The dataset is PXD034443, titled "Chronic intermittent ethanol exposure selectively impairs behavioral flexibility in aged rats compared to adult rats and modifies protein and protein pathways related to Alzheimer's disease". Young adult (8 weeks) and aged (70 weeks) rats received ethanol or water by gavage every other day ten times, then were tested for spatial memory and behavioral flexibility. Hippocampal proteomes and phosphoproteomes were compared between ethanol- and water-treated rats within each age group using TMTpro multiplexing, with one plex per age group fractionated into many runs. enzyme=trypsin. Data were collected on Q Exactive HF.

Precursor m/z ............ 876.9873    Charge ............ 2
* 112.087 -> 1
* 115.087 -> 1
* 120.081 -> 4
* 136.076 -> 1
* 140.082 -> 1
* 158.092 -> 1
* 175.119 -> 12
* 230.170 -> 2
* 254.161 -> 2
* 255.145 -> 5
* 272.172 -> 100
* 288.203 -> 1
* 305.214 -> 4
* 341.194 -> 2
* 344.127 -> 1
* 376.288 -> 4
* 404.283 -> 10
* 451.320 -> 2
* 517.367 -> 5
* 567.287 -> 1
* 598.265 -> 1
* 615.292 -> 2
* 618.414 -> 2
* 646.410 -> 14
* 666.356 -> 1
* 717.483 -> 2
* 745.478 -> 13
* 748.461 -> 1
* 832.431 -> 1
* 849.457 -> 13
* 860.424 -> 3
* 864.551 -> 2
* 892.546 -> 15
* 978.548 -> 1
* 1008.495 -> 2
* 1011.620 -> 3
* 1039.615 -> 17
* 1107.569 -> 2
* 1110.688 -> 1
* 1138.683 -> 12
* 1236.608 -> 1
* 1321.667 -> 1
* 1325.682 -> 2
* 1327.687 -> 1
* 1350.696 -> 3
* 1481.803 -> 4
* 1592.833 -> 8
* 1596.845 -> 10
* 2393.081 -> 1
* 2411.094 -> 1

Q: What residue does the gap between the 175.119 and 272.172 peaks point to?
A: The spacing of 97.053 matches proline (P), whose residue mass is 97.053.

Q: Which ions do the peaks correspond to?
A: 112.087 (immonium R-17), 120.081 (immonium F), 158.092 (y1-17), 175.119 (y1), 254.161 (y2-18), 255.145 (y2-17), 272.172 (y2), 305.214 (tag ion), 344.127 (int PMD), 376.288 (a1), 404.283 (b1), 517.367 (b2), 598.265 (y5-17), 615.292 (y5), 618.414 (a3), 646.410 (b3), 717.483 (a4), 745.478 (b4), 864.551 (a5), 892.546 (b5), 1008.495 (y8), 1011.620 (a6), 1039.615 (b6), 1107.569 (y9), 1110.688 (a7), 1138.683 (b7), 1236.608 (y10), 1481.803 (b10)

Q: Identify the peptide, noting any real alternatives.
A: [TMTpro]-VLEVFFVPMDPR - 99%

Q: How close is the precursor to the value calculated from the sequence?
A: Theory gives m/z 876.9875; the error is then -0.3 ppm.